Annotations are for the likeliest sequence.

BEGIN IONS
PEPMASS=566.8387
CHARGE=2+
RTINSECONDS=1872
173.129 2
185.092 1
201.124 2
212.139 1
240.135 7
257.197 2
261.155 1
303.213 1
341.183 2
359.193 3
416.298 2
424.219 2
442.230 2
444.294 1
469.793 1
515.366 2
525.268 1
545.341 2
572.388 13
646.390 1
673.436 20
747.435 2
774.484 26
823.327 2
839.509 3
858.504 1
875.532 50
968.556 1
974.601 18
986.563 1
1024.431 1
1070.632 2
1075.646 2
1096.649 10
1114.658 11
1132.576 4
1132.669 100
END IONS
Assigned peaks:
303.213	y2 +RK
416.298	y3 +L
515.366	y4 +V
572.388	y5 +G
673.436	y6 +T
774.484	y7 +T
875.532	y8 +T
974.601	y9 +V
1075.646	y10 +T
359.193	b4
986.563	b10
858.504	y8-NH3
240.135	b3-H2O
341.183	b4-H2O
442.230	b5-H2O
968.556	b10-H2O
1132.669	p
173.129	internal-TV-CO
201.124	internal-TV
Proposed peptides:
- GTVTTTGVLRK, very strong, 99%
Calculated monoisotopic mass: 1131.6612 Da
Error: +1.5 ppm
Matched intensity: 84%
Bonds covered: 10 of 10
Precursor neutral mass: 1131.663 Da

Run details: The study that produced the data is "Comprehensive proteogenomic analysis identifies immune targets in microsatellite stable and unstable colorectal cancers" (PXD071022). The analysed material came from Homo sapiens. No protease was used to prepare these peptides. Instrument of acquisition: Orbitrap Ascend.